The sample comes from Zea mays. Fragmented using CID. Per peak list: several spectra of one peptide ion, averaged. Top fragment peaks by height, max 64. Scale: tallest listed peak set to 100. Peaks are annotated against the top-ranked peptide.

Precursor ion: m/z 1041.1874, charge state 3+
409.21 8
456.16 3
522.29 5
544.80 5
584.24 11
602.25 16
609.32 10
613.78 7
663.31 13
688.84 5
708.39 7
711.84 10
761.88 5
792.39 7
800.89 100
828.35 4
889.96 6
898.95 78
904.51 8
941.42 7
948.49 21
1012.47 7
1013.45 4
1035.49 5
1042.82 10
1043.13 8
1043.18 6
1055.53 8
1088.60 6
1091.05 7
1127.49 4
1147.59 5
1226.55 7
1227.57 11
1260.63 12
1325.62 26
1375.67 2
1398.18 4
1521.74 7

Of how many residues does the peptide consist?
It has 30 residues.

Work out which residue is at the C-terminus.
That is arginine (R).

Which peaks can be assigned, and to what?
  409.21 y3+
  456.16 int. PQDD
  522.29 y4+
  544.80 y10++
  584.24 b6-H2O+
  602.25 b6+
  609.32 y5+
  708.39 y6+
  792.39 y15-NH3++
  800.89 y15++
  828.35 b8+
  889.96 y17-H2O++
  898.95 y17++
  904.51 y8+
  941.42 b9+
  948.49 y18++
  1012.47 b10+
  1013.45 b10+ 13C
  1035.49 precursor-NH3+++
  1055.53 y20++
  1088.60 y10+
  1091.05 y21++
  1127.49 b11+
  1147.59 y22++
  1226.55 b12+
  1260.63 y12+
  1325.62 b13+
  1375.67 y13+
  1521.74 b15+

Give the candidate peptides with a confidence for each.
SGPSSWPELADVVPVPQDDGPSPVVSIAYR
Match probability: 99%